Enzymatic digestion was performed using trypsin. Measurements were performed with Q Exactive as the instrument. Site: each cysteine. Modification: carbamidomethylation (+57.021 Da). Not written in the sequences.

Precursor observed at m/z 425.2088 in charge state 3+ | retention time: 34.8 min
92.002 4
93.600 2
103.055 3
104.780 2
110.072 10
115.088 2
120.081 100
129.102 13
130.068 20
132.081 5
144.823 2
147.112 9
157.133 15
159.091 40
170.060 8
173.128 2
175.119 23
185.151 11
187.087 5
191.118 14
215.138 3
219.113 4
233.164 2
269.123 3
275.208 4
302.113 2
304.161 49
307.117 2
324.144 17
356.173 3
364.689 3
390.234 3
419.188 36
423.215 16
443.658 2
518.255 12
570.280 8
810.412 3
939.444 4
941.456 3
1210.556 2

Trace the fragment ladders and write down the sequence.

Precursor at m/z 425.2088 and 3+, hence neutral mass 1272.605 Da.

y series, reading in from the C-terminus, initial value water plus a proton (19.018):
y1 175.119: +156.101 = R
y2 304.161: +129.042 = E
y3 419.188: +115.027 = D
y4 518.255: +99.067 = V
Remainder from the last y ion to MH+: 755.36 = an unresolved gap

Series: b; read from: N-terminus; start: a proton (1.007):
b2 324.144: +323.137 = maybe H + W; order not shown
b3 423.215: +99.071 = V
b4 570.280: +147.065 = F

From b 570.280, y 518.255 and the neutral mass: 186.08 = W

Reading, N- to C-terminus: {323.137}VFWVDER (unresolved stretches are given as masses).

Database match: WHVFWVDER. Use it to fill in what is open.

WH weighs 323.138, for the gap of 323.137.
Its calculated mass is 1272.604 Da, and the precursor gives 1272.605.

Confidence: 99%
Identified fragments: y1 = 175.12, y2 = 304.16, y3 = 419.19, y4 = 518.26, b2 = 324.14, b3 = 423.22, b4 = 570.28, imm. H = 110.07, imm. F = 120.08, imm. W = 159.09